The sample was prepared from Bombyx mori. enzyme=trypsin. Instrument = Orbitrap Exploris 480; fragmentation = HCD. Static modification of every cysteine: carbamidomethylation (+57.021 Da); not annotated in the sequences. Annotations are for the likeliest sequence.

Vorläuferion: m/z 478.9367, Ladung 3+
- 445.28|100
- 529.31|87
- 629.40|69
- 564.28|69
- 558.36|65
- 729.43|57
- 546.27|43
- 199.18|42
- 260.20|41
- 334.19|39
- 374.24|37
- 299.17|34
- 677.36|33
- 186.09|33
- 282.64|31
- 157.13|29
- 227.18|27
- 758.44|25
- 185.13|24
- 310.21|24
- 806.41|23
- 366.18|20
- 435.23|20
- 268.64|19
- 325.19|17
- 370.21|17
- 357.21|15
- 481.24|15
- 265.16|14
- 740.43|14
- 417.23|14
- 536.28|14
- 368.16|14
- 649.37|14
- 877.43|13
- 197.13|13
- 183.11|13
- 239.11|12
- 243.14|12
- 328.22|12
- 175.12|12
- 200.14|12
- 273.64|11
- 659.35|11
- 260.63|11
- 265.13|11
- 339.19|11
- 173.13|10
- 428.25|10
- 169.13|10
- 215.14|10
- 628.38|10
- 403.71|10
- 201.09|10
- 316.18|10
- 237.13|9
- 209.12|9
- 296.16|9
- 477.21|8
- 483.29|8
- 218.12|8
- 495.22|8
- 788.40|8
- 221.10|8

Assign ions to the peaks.
260.20 y2, 374.24 y3, 445.28 y4, 558.36 y5, 629.40 y6, 758.44 y7, 197.13 b2, 334.19 b3, 435.23 b4, 218.12 b4^2, 564.28 b5, 282.64 b5^2, 677.36 b6, 339.19 b6^2, 806.41 b7, 403.71 b7^2, 877.43 b8, 357.21 y3-NH3, 428.25 y4-NH3, 740.43 y7-H2O, 316.18 b3-H2O, 417.23 b4-H2O, 209.12 b4-H2O^2, 546.27 b5-H2O, 273.64 b5-H2O^2, 659.35 b6-H2O, 788.40 b7-H2O, 169.13 a2, 649.37 a6, 157.13 internal AL-CO, 185.13 internal AL, 186.09 internal AN, 201.09 internal EA, 215.14 internal EL-CO, 221.10 internal HT-H2O, 237.13 internal VH, 239.11 internal HT, 243.14 internal EL, 299.17 internal LAN, 368.16 internal HTE, 370.21 internal ALAN, 481.24 internal HTEL

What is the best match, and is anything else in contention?
PVHTELEALANLK [99%]

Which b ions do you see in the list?
b2, b3, b4, b5, b6, b7 and b8.

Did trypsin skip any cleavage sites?
Zero missed sites.